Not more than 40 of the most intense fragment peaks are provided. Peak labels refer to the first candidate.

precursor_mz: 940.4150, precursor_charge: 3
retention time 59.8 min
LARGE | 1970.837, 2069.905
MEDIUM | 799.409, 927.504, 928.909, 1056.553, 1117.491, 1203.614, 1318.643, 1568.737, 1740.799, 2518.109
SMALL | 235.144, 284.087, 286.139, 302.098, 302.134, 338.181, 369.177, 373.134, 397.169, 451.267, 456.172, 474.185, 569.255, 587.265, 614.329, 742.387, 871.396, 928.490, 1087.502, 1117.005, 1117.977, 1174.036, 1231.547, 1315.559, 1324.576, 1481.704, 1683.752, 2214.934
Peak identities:
y2: 338.181
y3: 451.267
y4: 614.329
y5: 742.387
y6: 799.409
y7: 927.504
y8: 1056.553
y9: 1203.614
y10: 1318.643
y11: 1481.704
y12: 1568.737
y13: 1683.752
y14: 1740.799
y16: 1970.837
y17: 2069.905
y21: 2518.109
b3: 302.134
b5: 474.185
b6: 587.265
y22-NH3++: 1315.559
b5-H2O: 456.172
b6-H2O: 569.255
internal EGD-H2O: 284.087
internal GDL: 286.139
internal EGD: 302.098
internal AEGD: 373.134
Proposed peptide: TAEGDLYVDDGDSYDFEKGQYIYR
Posterior probability: 0.99
Alternative assignments: none
Monoisotopic mass: 2818.2246 Da | Error: -0.5 ppm | Matched intensity: 78% | Backbone bonds with an ion: 18 of 23 | Order not shown by the fragments: T1-E3, G4-D5, Y23-R24

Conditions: The biological source of the sample is Sordaria macrospora. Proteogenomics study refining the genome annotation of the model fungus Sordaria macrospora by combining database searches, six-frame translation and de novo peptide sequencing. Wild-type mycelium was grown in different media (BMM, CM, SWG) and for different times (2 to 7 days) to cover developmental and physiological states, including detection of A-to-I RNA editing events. Recorded for this sample: strain: R19027 (wild type); genotype: wild type; genome: PRJNA391581; material: mycelium; time: 7 days; medium: BMM liquid medium; method: trypsin digestion, pH 8. The proteins underwent trypsin digestion.